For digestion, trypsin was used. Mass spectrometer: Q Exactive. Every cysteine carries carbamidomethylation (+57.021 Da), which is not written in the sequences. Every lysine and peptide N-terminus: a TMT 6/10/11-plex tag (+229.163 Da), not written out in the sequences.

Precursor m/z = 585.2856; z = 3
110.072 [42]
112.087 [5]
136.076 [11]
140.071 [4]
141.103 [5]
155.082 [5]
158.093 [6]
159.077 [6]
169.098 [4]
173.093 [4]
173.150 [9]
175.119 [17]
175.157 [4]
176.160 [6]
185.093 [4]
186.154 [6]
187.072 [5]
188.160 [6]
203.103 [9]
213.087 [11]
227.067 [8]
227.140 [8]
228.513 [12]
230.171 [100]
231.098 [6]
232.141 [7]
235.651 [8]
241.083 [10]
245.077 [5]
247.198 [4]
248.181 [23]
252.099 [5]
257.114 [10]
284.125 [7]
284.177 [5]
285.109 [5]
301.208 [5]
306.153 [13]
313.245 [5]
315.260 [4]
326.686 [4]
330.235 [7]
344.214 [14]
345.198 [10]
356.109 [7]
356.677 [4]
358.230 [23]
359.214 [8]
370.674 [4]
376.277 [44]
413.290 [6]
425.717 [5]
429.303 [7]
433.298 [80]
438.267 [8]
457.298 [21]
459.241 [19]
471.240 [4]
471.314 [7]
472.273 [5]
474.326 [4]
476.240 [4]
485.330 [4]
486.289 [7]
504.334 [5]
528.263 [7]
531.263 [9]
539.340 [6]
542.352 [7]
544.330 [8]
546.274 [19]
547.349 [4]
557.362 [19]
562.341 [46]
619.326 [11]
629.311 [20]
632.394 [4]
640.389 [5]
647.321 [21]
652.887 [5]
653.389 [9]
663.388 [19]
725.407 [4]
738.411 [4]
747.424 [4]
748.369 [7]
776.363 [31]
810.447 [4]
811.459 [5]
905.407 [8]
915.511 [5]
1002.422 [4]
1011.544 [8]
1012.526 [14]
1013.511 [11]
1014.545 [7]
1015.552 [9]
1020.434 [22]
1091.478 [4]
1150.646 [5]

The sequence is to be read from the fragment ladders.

Precursor m/z 585.2856 at 3+ works out to 1752.835 Da neutral mass.

y series from the C-terminal end, starting value H2O + H+ (19.018):
y1 376.277: +357.259 = K(+229.16)
y2 433.298: +57.021 = G
y3 562.341: +129.043 = E
y4 663.388: +101.047 = T
What is left from the last y ion to MH+: 1090.45 = residues left unassigned

b ladder from the N-terminus, baseline proton = 1.007:
b1 344.214: +343.207 = N with the terminal +229.16
b2 459.241: +115.027 = D
b3 546.274: +87.033 = S
b4 647.321: +101.047 = T
b5 776.363: +129.042 = E
b6 905.407: +129.044 = E
b7 1020.434: +115.027 = D
b8 1091.478: +71.044 = A

The peptide matched here is NDSTEEDATEGK; its mass is calculated as 1752.842 Da.

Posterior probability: 99%
Labelled peaks:
  376.277 y1
  433.298 y2
  562.341 y3
  663.388 y4
  344.214 b1
  459.241 b2
  546.274 b3
  647.321 b4
  776.363 b5
  905.407 b6
  1020.434 b7
  1091.478 b8
  544.330 y3-H2O
  528.263 b3-H2O
  629.311 b4-H2O
  1002.422 b7-H2O
  619.326 a4
  748.369 a5
  230.171 cleaved tag